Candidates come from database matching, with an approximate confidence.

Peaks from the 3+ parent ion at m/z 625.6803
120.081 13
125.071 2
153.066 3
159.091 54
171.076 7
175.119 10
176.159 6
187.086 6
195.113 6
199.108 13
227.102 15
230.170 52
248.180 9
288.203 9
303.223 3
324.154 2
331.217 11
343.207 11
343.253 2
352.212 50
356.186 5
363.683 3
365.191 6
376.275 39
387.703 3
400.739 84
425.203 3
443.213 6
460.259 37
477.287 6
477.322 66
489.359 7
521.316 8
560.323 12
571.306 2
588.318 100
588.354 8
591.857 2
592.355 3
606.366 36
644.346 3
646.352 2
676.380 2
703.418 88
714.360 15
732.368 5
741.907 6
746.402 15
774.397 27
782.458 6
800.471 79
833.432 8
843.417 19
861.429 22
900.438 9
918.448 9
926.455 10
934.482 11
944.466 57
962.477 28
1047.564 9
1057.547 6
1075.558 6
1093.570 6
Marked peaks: 376.28 -> y_1 | 477.32 -> y_2 | 606.37 -> y_3 | 703.42 -> y_4 | 352.21 -> y_4(2+) | 800.47 -> y_5 | 400.74 -> y_5(2+) | 331.22 -> b_1 | 460.26 -> b_2 | 588.32 -> b_3 | 774.40 -> b_4 | 861.43 -> b_5 | 962.48 -> b_6 | 1075.56 -> b_7 | 588.35 -> y_3-H2O | 343.21 -> y_4-H2O(2+) | 782.46 -> y_5-H2O | 843.42 -> b_5-H2O | 944.47 -> b_6-H2O | 1057.55 -> b_7-H2O | 303.22 -> a_1 | 560.32 -> a_3 | 746.40 -> a_4 | 833.43 -> a_5 | 934.48 -> a_6 | 1047.56 -> a_7 | 195.11 -> int. PP | 199.11 -> int. PE-CO | 227.10 -> int. PE | 324.15 -> int. PPE | 425.20 -> int. PPET | 159.09 -> imm W | 230.17 -> tag ion
Call: [TMT6plex]-TEQWSTLPPETK[TMT6plex]
Probability correct: 99%
Molecular formula: C79[13C]8H137N17[15N]2O26
Calculated monoisotopic mass: 1874.0191 Da
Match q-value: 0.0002
Precursor neutral mass: 1874.019 Da
Stretches of unproven order: none

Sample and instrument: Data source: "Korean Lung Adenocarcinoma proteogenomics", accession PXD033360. Species: Homo sapiens. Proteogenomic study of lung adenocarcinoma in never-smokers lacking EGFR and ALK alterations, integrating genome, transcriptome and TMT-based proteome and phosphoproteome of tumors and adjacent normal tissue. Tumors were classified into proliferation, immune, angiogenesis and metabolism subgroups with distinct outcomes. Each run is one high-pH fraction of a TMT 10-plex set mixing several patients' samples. Experimental condition: material: lung tissue; clinical group: never-smoker lung adenocarcinoma without EGFR or ALK alteration; extract: tryptic peptides, high-pH reversed-phase fraction, global proteome; fraction: 13. For digestion, trypsin was used. MS2 spectra: HCD, acquired on Q Exactive.